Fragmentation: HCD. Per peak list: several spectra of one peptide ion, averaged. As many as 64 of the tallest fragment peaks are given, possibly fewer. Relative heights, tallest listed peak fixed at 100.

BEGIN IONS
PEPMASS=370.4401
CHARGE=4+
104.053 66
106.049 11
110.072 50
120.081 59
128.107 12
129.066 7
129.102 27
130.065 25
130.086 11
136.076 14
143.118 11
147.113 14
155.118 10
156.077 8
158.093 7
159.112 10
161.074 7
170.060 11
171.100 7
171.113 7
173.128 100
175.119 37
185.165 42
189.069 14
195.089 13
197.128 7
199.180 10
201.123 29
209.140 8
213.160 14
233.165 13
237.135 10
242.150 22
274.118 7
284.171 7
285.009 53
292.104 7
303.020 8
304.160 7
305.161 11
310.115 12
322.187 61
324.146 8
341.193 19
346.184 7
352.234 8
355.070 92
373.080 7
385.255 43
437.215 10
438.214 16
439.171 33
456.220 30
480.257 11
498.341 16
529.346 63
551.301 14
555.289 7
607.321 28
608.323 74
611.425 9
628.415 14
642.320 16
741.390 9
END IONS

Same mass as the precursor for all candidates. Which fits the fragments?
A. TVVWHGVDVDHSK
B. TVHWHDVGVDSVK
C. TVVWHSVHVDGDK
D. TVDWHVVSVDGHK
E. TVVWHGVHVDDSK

The peptide is TVDWHVVSVDGHK (D). Per candidate, the matched b and y ions number 2 for A, 3 for B, 2 for C, 9 for D and 2 for E.

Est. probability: 0.99
Fragment ions:
147.113,y(1)
284.171,y(2)
341.193,y(3)
171.100,y(3)++
456.220,y(4)
555.289,y(5)
642.320,y(6)
741.390,y(7)
201.123,b(2)
129.102,y(1)-H2O
130.086,y(1)-NH3
438.214,y(4)-H2O
480.257,y(9)-H2O++
173.128,a(2)
310.115,DGH internal
439.171,DWH internal
110.072,imm(H)